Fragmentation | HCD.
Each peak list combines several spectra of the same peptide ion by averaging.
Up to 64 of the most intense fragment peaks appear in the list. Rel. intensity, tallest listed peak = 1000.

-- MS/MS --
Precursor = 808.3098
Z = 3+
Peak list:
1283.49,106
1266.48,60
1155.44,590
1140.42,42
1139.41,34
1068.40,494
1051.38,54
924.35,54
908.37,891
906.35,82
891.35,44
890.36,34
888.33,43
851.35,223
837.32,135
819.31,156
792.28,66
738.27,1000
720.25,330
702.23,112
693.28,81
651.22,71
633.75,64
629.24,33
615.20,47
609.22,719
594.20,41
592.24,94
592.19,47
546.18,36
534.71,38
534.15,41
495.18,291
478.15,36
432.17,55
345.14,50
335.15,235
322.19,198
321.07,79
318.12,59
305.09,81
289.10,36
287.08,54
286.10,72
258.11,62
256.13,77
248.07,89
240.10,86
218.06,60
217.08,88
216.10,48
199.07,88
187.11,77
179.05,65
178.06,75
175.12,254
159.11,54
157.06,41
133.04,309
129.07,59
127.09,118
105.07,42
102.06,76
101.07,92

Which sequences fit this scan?
VSSC[Carbamidomethyl]C[Carbamidomethyl]GSVSSEQSC[Carbamidomethyl]GLENC[Carbamidomethyl]C[Carbamidomethyl]R [99%]

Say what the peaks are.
{"y1 +R": 175.12, "y2 +C[Carbamidomethyl]": 335.15, "y3 +C[Carbamidomethyl]": 495.18, "y4 +N": 609.22, "y6 +LE": 851.35, "y7 +G": 908.37, "y8 +C[Carbamidomethyl]": 1068.40, "y8^2+": 534.71, "y9 +S": 1155.44, "y10 +Q": 1283.49, "b2 +VS": 187.11, "b5 +SC[Carbamidomethyl]C[Carbamidomethyl]": 594.20, "b6 +G": 651.22, "b8 +SV": 837.32, "b9 +S": 924.35, "b11 +SE": 1140.42, "y2-17": 318.12, "y3-17": 478.15, "y4-17": 592.19, "y7-18": 890.36, "y7-17": 891.35, "y8-17": 1051.38, "y10-17": 1266.48, "b3-18": 256.13, "b7-18": 720.25, "b8-18": 819.31, "b9-18": 906.35, "a2": 159.11, "internal SE-18": 199.07, "internal QS": 216.10, "internal SE": 217.08, "internal C[Carbamidomethyl]G": 218.06, "internal EQ-18": 240.10, "internal SC[Carbamidomethyl]": 248.07, "internal EQ": 258.11, "internal C[Carbamidomethyl]GS-18": 287.08, "internal C[Carbamidomethyl]GS": 305.09, "internal C[Carbamidomethyl]C[Carbamidomethyl]": 321.07, "internal SEQ": 345.14, "internal SSEQ": 432.17, "Q immonium": 101.07, "E immonium": 102.06, "C(cam) immonium": 133.04}

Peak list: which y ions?
y1, y2, y3, y4, y6, y7, y8, y9 and y10.